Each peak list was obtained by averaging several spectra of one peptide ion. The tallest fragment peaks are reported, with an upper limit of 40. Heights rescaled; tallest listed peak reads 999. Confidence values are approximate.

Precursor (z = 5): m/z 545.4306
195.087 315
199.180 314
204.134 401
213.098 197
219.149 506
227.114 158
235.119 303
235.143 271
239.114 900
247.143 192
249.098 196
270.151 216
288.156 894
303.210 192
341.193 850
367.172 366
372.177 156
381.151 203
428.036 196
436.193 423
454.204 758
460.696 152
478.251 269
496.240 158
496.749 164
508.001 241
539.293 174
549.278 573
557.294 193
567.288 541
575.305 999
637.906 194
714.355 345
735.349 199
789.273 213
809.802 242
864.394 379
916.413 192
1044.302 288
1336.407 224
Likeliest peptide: THQSLFVYEHEDDSDDDDPHHGK (prob. 0.99)
Mods: none
Monoisotopic mass: 2722.1168 Da
Share of listed intensity explained: 68%
From protein: Sodium-potassium/proton antiporter ChaA (chaA, P31801)
Taxon: Escherichia coli
Peak assignments: 195.087 -> internal-HG; 204.134 -> y2; 219.149 -> internal-FV-28; 235.119 -> internal-PH; 239.114 -> b2; 247.143 -> internal-FV; 288.156 -> y5^2; 341.193 -> y3; 367.172 -> b3; 372.177 -> internal-PHH; 436.193 -> b4-18; 454.204 -> b4; 460.696 -> y8^2; 478.251 -> y4; 539.293 -> a5; 549.278 -> b5-18; 567.288 -> b5; 575.305 -> y5; 714.355 -> b6; 809.802 -> y14^2

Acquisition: Species: Escherichia coli. The data were collected using HCD fragmentation.